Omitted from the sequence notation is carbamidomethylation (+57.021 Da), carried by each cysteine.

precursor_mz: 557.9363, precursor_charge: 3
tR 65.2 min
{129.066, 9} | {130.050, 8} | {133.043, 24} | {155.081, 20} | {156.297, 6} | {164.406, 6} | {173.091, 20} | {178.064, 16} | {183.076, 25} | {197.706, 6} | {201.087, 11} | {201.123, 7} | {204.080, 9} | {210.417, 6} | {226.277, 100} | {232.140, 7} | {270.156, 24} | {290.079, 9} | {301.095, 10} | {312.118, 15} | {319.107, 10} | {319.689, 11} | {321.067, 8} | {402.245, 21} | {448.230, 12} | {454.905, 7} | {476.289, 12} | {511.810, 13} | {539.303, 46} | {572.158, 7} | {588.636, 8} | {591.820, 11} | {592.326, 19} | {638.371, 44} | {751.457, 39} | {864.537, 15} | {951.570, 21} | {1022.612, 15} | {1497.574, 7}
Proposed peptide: EAECCASILVHAVGR
Conf.: 0.99
Close rivals: n/a
Formula: C68H114N22O23S2
Theoretical neutral mass: 1670.7869 Da
Mass error: +0.1 ppm
Cleavages seen: 11 of 14
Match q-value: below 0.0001
Order not fixed by the main ion series: E1-A2, A12-V13, G14-R15
Marked peaks: immonium C(cam) (133.04), a2 (173.09), b2-H2O (183.08), b2 (201.09), internal-SI (201.12), y2 (232.14), y5 2+ (270.16), internal-EC (290.08), internal-CAS-H2O (301.10), b3-H2O (312.12), internal-CAS (319.11), y6 2+ (319.69), internal-CC (321.07), y4 (402.25), y12 3+ (448.23), y9 2+ (476.29), y10 2+ (511.81), y5 (539.30), y11 2+ (591.82), y6 (638.37), y7 (751.46), y8 (864.54), y9 (951.57), y10 (1022.61)

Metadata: Species in the dataset: Synechocystis sp. PCC 6803 and Chlamydomonas reinhardtii. Sample details: extract: co-immunoprecipitation eluate, in-gel trypsin digest. Digested with trypsin. Fragmented using HCD.